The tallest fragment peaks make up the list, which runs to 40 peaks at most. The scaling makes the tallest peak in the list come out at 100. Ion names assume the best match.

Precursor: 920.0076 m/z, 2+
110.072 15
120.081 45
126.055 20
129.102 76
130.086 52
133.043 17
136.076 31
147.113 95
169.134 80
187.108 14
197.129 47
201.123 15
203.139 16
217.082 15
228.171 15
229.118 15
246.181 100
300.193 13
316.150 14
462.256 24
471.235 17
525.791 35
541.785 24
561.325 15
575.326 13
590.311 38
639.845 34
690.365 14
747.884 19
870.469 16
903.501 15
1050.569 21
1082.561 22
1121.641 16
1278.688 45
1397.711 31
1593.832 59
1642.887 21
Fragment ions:
y1	147.113
y2	246.181
y4	462.256
y5	561.325
y6	690.365
y14	1642.887
y15++	870.469
b2	197.129
b8	903.501
b9	1050.569
b9++	525.791
b10++	575.326
b11	1278.688
b11++	639.845
b14	1593.832
y1-H2O	129.102
y1-NH3	130.086
y2-H2O	228.171
a2	169.134
VT internal	201.123
TD internal	217.082
DL internal	229.118
VTD internal	316.150
immonium F	120.081
Plausible peptides:
#1 VPPPRDLQFVEVTDVK, almost certain
PTMs: none | Formula: C84H135N21O25 | Cleavages seen: 9 of 15 | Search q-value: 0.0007 | From protein: Fibronectin (FN1, Q28377) | Position in protein: 907-922 | Organism: Equus caballus | Measured neutral mass: 1838.001 Da

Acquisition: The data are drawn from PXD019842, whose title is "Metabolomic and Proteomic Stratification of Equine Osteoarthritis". Derived from Equus caballus. The sample: material: synovial fluid; extract: ProteoMiner depleted. Protein cleavage by trypsin. MS used: Q Exactive.